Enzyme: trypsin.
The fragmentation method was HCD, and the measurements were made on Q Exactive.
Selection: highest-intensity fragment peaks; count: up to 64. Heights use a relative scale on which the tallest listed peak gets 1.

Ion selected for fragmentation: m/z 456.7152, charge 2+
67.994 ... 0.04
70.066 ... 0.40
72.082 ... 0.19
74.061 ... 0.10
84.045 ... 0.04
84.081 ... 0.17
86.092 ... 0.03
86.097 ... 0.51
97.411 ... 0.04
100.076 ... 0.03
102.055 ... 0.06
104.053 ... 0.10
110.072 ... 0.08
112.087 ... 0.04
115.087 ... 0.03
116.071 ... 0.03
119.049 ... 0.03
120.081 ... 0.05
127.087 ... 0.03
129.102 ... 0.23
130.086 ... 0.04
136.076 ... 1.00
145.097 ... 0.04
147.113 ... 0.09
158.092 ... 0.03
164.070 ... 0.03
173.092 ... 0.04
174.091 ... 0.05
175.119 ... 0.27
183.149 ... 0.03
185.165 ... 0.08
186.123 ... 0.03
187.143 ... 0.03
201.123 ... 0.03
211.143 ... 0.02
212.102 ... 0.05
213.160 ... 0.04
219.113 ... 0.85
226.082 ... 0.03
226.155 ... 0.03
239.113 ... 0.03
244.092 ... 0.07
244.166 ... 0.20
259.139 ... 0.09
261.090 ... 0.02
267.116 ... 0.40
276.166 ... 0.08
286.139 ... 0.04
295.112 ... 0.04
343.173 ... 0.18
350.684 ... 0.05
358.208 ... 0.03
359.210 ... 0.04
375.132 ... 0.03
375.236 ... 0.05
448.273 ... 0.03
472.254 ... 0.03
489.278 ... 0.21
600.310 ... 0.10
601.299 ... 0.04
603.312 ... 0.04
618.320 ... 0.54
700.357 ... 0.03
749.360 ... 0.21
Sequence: YMENVTR (confidence 99%)
Molecular formula: C38H61N11O13S; Calculated monoisotopic mass: 911.4171 Da; Precursor mass error: -1.4 ppm; Explained intensity: 50%; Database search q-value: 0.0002; Observed mass: 911.416 Da
Ion assignments: immonium V (72.082), immonium T (74.061), immonium E-H2O (84.045), immonium E (102.055), immonium M (104.053), immonium R-NH3 (112.087), immonium Y (136.076), y(1)-NH3 (158.092), y(1) (175.119), internal-VT (201.123), internal-EN-H2O (226.082), internal-EN (244.092), y(2)-NH3 (259.139), internal-ME (261.090), a(2) (267.116), y(2) (276.166), b(2) (295.112), y(3)-NH3 (358.208), internal-MEN (375.132), y(3) (375.236), y(4)-NH3 (472.254), y(4) (489.278), y(5)-H2O (600.310), y(5)-NH3 (601.299), y(5) (618.320), y(6) (749.360)